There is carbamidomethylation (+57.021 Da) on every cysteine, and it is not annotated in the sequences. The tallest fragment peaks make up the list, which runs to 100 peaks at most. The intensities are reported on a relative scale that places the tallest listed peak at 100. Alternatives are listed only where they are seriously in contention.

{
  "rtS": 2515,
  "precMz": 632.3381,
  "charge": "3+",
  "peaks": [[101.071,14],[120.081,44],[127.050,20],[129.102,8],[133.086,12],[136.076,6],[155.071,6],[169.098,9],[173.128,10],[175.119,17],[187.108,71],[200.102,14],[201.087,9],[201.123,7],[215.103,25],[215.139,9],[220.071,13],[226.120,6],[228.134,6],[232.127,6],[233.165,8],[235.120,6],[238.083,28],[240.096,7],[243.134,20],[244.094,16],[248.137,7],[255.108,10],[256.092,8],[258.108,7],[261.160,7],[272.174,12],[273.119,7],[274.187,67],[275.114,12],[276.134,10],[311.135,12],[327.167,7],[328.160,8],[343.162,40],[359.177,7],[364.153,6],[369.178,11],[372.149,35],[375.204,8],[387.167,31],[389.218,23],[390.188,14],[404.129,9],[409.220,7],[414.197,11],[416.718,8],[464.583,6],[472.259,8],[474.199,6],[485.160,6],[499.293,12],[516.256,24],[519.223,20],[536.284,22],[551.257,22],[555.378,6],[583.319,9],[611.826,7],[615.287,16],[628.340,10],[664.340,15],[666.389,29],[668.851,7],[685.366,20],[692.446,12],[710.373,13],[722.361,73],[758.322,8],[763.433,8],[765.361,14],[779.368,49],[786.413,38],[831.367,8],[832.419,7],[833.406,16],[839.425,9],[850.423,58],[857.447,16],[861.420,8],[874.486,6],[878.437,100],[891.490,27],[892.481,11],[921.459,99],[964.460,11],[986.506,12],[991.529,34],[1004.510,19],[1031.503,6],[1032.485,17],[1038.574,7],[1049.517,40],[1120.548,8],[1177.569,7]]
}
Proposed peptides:
* [Gln->pyro-Glu]-QAIKELPQFATGENLPR - 0.99
Mods: cyclisation to pyroglutamate on the N-terminus
Formula: C85H135N23O26
Mass error: -1.3 ppm
Taxon: Homo sapiens
Labelled peaks: y(1)+ (175.119); y(2)+ (272.174); y(4)+ (499.293); y(5)+ (628.340); y(6)+ (685.366); y(7)+ (786.413); y(8)+ (857.447); y(9)+ (1004.510); y(16)++ (892.481); b(6)+ (666.389); b(7)+ (763.433); b(8)+ (891.490); b(9)+ (1038.574); y(8)-H2O+ (839.425); y(9)-H2O+ (986.506); immonium Q (101.071); immonium F (120.081)

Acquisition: Sample source (organism): Homo sapiens. Experimental condition: strain: HEK293T; material: cell lysate immunoprecipitate; genotype: Flag-DCLK1 overexpression; extract: co-immunoprecipitation. Enzymatic digestion was performed using trypsin. Instrument: Q Exactive Plus, HCD.